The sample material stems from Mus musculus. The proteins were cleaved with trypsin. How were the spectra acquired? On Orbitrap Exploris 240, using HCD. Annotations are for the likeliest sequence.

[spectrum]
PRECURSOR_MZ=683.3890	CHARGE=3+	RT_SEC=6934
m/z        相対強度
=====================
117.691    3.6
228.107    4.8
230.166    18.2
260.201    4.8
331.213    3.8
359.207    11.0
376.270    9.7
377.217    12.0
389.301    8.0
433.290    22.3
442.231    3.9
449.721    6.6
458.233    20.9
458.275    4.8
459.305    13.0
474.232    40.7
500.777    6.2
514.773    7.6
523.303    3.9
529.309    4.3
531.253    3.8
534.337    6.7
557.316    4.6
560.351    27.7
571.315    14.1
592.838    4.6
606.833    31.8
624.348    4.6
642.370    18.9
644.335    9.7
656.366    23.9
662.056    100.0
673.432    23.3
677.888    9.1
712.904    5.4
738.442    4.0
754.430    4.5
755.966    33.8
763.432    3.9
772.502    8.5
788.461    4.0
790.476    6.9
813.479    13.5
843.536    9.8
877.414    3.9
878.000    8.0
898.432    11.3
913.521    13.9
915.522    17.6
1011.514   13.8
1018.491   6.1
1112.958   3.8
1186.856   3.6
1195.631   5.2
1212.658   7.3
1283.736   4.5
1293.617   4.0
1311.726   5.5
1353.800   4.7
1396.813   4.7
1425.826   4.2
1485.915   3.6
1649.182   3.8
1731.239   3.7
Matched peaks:
376.270,y1
523.303,y2
624.348,y3
359.207,b1
474.232,b2
531.253,b3
644.335,b4
458.233,b6^2+
514.773,b7^2+
571.315,b8^2+
1212.658,b9
606.833,b9^2+
1311.726,b10
656.366,b10^2+
712.904,b11^2+
763.432,b12^2+
459.305,y2-CH4SO
560.351,y3-CH4SO
673.432,y4-CH4SO
772.502,y5-CH4SO
843.536,y6-CH4SO
898.432,b6-NH3
449.721,b6-NH3^2+
1011.514,b7-NH3
1195.631,b9-NH3
754.430,b12-H2O^2+
331.213,a1
1283.736,a10
662.056,parent-CH4SO^3+
442.231,N[Deamidated]GLR internal
230.166,whole tag
Peptide call: [TMT6plex]-EN[Deamidated]GLRDILAVLTM[Oxidation]K[TMT6plex]
Probability: 0.99
Also possible: none
Modified residues: a TMT 6/10/11-plex tag on the N-terminus, deamidation on N2, oxidation on M13 and a TMT 6/10/11-plex tag on K14; Error: -14.7 ppm; Cleavages seen: 12 of 13; Observed mass: 2047.145 Da; Order not fixed by the main ion series: R5-D6